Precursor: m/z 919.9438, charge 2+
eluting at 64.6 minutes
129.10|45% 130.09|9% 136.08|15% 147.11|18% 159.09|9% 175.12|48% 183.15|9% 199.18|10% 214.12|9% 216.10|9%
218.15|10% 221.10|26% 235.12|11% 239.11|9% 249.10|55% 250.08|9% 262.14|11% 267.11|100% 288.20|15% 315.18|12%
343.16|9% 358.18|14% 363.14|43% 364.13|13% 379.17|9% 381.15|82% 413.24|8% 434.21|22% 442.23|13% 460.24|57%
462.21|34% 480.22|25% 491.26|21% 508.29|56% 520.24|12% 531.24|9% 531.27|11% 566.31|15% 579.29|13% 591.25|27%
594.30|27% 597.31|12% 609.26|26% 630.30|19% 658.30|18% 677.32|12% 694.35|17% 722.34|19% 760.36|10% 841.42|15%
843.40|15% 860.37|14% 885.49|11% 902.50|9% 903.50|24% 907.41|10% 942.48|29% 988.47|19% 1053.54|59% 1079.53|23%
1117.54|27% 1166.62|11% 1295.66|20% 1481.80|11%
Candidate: EHNVELPIM[Oxidation]YHPTDK (confidence 99%)
Modified residues: oxidation on M9
Chemical formula: C81H123N21O26S
Calculated mass: 1837.8669 Da
Precursor mass error: +3.3 ppm
Cleavages seen: 10 of 14
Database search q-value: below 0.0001
Order taken from the database: E1-H2, P7-M9, P12-T13
Labelled peaks: [(147.11, "y(1)"), (262.14, "y(2)"), (460.24, "y(4)"), (597.31, "y(5)"), (760.36, "y(6)"), (1117.54, "y(9)"), (267.11, "b(2)"), (381.15, "b(3)"), (480.22, "b(4)"), (609.26, "b(5)"), (722.34, "b(6)"), (1079.53, "b(9)"), (129.10, "y(1)-H2O"), (130.09, "y(1)-NH3"), (442.23, "y(4)-H2O"), (579.29, "y(5)-H2O"), (843.40, "y(7)-CH4SO"), (1053.54, "y(9)-CH4SO"), (1166.62, "y(10)-CH4SO"), (1295.66, "y(11)-CH4SO"), (249.10, "b(2)-H2O"), (363.14, "b(3)-H2O"), (462.21, "b(4)-H2O"), (591.25, "b(5)-H2O"), (239.11, "a(2)"), (694.35, "a(6)"), (214.12, "int. NV"), (235.12, "int. HP"), (343.16, "int. NVE"), (358.18, "int. PIM[Oxidation]"), (658.30, "int. PIM[Oxidation]YH"), (136.08, "imm. Y")]

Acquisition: The analysed material came from Schistosoma mansoni. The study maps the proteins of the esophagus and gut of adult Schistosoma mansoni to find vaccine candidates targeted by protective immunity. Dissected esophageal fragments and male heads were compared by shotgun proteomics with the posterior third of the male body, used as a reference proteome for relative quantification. Sample details: material: male head; time: adult, 45 days after mouse infection; sex: male. Protease used: trypsin.